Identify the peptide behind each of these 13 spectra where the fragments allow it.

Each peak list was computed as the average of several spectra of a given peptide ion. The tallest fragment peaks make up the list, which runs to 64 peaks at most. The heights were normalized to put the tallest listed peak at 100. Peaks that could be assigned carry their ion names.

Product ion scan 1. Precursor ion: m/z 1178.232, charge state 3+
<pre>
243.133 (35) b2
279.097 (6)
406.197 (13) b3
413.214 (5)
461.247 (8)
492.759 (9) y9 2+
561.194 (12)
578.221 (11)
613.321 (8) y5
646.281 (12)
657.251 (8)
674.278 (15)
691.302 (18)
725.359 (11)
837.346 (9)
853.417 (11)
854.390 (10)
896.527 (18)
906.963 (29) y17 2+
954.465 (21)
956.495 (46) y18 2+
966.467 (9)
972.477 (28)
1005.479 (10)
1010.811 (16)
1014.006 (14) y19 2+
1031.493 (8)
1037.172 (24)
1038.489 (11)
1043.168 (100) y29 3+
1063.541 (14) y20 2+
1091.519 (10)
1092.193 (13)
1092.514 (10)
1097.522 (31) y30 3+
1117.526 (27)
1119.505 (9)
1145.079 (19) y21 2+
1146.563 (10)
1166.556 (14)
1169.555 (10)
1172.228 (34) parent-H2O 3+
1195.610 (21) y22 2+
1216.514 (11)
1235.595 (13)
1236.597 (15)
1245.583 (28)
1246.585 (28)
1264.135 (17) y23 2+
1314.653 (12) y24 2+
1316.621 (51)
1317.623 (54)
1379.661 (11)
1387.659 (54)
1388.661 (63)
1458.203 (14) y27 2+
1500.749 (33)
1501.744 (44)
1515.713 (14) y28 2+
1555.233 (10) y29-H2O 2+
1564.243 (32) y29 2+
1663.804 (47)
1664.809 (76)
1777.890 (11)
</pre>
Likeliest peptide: EIYPN[+0.9840]GTETHTYVDVPGLSTMLEGASRPGHFR
Probability correct: 90%

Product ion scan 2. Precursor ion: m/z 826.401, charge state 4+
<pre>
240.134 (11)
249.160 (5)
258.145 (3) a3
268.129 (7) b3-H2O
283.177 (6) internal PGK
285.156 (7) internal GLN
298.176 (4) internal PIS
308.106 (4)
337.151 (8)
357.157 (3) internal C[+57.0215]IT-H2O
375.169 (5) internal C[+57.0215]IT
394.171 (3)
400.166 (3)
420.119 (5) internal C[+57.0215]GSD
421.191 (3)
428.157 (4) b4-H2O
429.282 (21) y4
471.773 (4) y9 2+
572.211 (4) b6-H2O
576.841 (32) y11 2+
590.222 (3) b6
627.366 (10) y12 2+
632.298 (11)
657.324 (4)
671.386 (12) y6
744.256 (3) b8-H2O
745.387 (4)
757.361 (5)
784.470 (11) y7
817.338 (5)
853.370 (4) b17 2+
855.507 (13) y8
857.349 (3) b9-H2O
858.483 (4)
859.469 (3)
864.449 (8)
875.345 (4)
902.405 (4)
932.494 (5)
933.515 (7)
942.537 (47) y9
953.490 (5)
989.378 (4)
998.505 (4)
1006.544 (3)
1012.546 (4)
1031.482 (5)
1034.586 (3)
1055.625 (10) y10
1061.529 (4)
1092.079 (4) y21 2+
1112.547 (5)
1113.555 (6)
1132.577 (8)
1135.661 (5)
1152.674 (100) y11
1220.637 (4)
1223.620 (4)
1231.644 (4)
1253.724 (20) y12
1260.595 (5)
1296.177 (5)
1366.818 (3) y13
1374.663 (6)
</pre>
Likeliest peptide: EGVC[+57.0215]GSDGLNMN[+0.9840]GKN[+0.9840]GLAC[+57.0215]ITPISALNQPGKK
Probability correct: 85%

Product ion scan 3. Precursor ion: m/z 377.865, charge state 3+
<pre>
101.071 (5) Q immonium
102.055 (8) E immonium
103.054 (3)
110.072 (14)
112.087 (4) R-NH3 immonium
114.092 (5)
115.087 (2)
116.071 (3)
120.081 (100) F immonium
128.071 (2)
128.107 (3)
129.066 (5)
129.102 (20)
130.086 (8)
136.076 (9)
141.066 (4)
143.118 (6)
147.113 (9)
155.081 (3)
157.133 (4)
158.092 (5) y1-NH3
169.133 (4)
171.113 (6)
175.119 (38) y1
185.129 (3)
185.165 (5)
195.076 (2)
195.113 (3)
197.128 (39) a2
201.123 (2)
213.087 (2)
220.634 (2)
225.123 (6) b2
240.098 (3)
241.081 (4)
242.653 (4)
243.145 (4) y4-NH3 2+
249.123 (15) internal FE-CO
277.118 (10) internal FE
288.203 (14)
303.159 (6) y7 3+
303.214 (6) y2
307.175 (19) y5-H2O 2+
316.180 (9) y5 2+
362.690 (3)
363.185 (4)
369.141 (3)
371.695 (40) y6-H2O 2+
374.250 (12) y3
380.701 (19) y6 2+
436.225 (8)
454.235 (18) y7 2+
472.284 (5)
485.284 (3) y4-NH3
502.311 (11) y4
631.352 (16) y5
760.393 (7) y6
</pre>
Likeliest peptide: E[-18.0106]LFEEQAKR
Probability correct: 99%

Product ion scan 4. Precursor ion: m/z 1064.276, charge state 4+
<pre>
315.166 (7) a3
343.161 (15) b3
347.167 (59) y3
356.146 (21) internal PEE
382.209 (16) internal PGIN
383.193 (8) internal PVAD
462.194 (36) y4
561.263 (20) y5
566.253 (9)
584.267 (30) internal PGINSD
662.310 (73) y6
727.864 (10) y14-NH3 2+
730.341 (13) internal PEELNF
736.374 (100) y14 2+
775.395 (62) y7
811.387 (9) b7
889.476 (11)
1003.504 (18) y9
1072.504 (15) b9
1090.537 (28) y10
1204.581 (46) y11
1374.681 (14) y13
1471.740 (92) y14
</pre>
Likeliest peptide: DNLPEELNFKPVADAIFN[+0.9840]GGLVGENGAPGINSDIITVDGDR
Probability correct: 45%
Could also be: DNLPEELNFKPVADAIFNGGLVGEN[+0.9840]GAPGINSDIITVDGDR (prob. 40%)
Too few site-determining ions to place the modification firmly.

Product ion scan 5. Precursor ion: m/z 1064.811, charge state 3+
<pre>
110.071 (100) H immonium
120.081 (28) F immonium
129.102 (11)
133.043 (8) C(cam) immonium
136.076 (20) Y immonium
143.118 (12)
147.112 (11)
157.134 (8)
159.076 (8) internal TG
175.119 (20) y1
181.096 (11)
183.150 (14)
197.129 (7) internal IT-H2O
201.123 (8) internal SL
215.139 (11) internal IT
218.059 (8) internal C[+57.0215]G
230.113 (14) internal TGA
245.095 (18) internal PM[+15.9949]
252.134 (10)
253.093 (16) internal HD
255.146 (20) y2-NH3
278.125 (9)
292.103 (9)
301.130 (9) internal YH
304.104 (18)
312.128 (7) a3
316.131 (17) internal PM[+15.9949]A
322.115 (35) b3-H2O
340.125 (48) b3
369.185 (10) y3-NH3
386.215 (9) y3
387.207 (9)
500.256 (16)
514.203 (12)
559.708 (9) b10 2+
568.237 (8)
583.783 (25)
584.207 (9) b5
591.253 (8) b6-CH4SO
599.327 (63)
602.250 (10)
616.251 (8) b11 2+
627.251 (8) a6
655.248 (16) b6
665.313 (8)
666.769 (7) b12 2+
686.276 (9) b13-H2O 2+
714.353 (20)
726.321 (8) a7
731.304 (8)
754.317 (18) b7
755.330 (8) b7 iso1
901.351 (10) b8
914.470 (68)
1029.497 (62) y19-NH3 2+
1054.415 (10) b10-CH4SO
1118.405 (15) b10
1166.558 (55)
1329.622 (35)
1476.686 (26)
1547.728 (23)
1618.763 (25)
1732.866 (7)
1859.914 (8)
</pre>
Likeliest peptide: DSHPM[+15.9949]AVM[+15.9949]C[+57.0215]GITGALAAFYHDSLDVN[+0.9840]NPR
Probability correct: 85%

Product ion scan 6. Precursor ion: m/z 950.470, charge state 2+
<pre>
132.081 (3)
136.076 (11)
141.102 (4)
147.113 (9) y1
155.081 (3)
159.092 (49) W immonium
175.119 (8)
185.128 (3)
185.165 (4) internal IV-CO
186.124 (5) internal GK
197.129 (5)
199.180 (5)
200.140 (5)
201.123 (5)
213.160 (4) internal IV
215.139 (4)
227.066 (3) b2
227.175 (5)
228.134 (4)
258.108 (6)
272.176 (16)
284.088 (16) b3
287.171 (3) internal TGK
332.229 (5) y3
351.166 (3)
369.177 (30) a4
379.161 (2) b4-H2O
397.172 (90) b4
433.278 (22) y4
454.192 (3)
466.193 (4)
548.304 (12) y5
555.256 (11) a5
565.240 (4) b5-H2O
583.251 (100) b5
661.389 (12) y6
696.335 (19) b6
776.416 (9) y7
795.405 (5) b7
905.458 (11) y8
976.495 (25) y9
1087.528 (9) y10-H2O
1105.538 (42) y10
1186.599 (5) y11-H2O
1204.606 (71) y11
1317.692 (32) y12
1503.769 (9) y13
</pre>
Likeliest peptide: E[-18.0106]N[+0.9840]GLWIVEAEDIDTGKK
Probability correct: 99%

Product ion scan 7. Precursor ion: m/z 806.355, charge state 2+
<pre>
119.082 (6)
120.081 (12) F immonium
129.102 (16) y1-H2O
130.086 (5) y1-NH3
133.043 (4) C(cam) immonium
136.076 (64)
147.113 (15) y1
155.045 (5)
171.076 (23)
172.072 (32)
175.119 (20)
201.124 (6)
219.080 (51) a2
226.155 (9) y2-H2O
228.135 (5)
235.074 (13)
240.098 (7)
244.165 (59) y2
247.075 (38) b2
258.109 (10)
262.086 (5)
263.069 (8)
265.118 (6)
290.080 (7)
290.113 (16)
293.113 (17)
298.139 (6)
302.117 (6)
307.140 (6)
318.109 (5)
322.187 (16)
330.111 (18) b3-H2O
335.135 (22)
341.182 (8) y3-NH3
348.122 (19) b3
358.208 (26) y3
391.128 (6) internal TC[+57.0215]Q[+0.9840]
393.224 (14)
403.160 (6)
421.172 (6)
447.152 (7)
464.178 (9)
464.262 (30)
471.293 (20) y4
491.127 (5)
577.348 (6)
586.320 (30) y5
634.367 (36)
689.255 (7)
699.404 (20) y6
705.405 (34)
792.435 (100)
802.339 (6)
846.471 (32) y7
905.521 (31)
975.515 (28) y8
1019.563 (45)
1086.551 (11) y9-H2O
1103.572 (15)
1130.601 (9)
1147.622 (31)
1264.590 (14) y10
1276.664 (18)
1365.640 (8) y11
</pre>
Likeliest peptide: DMTC[+57.0215]Q[+0.9840]EFIDLNPK
Probability correct: 99%

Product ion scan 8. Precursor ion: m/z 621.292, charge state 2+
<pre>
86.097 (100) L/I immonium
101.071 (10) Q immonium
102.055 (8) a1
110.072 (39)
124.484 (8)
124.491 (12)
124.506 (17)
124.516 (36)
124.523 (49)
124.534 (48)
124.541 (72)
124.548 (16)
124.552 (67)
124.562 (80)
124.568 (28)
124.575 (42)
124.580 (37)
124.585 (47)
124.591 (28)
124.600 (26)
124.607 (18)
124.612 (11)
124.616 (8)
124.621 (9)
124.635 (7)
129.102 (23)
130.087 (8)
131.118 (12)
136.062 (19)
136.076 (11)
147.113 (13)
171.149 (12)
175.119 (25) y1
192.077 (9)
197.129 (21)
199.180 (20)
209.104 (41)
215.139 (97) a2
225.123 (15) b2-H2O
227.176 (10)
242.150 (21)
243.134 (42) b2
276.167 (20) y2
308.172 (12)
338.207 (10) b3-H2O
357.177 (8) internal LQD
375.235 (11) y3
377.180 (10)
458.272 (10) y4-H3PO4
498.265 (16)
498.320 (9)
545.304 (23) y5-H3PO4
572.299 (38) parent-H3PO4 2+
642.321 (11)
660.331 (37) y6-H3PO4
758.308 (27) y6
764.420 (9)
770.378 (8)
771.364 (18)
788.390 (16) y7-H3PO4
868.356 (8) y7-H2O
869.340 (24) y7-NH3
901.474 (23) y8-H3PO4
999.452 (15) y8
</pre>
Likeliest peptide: EILQDST[+79.9663]VTR
Probability correct: 60%
Could also be: EILQDS[+79.9663]TVTR (prob. 35%)
Too few site-determining ions to place the modification firmly.

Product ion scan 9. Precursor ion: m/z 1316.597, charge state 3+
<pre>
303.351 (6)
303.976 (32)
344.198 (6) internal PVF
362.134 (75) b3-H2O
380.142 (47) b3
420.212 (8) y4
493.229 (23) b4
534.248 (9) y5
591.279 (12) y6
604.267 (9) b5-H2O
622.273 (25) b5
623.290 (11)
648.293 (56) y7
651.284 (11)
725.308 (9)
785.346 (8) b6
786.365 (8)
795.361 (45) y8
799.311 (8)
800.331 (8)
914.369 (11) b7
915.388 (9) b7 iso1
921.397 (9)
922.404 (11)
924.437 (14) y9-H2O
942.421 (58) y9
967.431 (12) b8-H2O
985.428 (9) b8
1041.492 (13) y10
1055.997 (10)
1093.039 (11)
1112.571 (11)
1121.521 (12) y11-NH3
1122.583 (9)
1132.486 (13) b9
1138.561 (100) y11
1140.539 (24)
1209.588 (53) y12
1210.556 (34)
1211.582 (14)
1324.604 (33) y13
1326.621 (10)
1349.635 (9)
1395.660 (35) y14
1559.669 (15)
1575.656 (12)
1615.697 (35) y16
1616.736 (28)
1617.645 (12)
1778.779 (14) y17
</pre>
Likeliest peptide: DTYLEYEAFAKKDWFDFYGYADAPVFFGGNSDAK
Probability correct: 99%

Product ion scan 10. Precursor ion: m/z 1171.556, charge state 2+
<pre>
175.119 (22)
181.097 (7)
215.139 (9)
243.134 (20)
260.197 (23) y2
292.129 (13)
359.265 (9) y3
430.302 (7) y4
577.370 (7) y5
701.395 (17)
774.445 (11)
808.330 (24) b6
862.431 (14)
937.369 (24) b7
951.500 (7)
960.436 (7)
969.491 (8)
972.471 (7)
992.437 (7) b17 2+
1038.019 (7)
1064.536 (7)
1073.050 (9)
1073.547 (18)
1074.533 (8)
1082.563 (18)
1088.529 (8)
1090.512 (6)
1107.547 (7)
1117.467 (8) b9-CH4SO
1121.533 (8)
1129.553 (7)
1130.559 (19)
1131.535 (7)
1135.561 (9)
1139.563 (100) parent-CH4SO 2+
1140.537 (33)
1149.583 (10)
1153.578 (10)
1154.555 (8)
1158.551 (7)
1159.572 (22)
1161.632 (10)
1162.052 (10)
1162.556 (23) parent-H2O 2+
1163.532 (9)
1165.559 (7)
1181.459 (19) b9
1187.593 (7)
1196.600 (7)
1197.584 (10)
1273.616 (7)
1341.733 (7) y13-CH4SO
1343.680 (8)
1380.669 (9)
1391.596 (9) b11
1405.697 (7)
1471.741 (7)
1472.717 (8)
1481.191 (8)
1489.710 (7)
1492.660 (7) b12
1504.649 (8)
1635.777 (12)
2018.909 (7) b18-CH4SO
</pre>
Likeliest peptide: EMFREDEPM[+15.9949]PLTSGEFAVLK
Probability correct: 90%

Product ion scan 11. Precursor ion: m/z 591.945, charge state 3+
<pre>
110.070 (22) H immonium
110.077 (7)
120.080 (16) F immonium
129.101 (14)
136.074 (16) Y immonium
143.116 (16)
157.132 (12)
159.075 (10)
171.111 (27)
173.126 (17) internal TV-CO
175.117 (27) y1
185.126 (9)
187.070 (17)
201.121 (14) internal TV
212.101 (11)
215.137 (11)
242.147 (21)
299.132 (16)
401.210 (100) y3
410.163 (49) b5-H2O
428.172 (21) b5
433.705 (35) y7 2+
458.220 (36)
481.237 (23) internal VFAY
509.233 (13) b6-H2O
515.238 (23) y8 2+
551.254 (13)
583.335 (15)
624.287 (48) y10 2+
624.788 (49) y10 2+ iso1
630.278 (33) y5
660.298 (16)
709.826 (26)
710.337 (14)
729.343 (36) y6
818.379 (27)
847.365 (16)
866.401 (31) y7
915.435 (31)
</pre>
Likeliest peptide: E[-18.0106]SGATVFAYHVNDPER
Probability correct: 99%

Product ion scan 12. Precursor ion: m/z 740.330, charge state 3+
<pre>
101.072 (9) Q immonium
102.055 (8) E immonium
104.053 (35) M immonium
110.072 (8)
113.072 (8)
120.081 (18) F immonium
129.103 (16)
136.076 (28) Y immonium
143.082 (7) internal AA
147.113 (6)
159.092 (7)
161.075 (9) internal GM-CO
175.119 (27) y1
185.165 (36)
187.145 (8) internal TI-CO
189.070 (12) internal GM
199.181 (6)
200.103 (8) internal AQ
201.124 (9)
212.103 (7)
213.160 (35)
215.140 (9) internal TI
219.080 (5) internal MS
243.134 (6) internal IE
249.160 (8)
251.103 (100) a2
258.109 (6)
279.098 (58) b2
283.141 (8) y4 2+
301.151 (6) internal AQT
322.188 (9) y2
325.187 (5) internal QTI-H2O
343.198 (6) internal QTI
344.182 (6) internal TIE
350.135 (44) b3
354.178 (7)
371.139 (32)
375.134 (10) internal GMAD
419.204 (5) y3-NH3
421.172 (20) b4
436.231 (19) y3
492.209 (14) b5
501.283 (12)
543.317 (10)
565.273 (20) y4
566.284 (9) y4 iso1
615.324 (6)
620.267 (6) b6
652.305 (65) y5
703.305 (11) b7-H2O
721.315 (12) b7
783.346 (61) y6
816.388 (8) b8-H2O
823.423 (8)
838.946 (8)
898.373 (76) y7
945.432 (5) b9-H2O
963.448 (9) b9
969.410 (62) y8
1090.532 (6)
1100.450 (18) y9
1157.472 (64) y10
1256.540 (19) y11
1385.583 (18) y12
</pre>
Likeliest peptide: DYAAAQTIEVGMADMSENFR
Probability correct: 99%

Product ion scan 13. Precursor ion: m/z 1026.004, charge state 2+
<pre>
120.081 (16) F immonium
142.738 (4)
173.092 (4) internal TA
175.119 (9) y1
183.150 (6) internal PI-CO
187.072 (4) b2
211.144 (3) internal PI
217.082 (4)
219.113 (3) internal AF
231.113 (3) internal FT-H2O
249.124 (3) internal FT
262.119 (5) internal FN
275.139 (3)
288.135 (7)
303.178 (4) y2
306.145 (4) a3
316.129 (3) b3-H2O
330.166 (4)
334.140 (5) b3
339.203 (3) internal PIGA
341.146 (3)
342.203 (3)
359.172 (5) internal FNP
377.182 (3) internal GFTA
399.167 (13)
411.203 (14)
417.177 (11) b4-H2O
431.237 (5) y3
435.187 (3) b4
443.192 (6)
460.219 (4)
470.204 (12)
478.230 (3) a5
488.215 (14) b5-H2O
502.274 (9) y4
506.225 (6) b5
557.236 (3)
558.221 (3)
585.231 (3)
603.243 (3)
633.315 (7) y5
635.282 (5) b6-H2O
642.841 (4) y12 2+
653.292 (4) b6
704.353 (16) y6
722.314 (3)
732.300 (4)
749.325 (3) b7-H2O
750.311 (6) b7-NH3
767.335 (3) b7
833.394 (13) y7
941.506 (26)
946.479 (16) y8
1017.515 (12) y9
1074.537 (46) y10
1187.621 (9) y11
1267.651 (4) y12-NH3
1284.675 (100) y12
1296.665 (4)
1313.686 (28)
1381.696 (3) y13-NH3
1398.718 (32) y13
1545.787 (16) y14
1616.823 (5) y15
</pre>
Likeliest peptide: EGFTAFNPIGALEAMAQQR
Probability correct: 99%

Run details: The sample analysed here came from Escherichia coli. Fragmentation | HCD.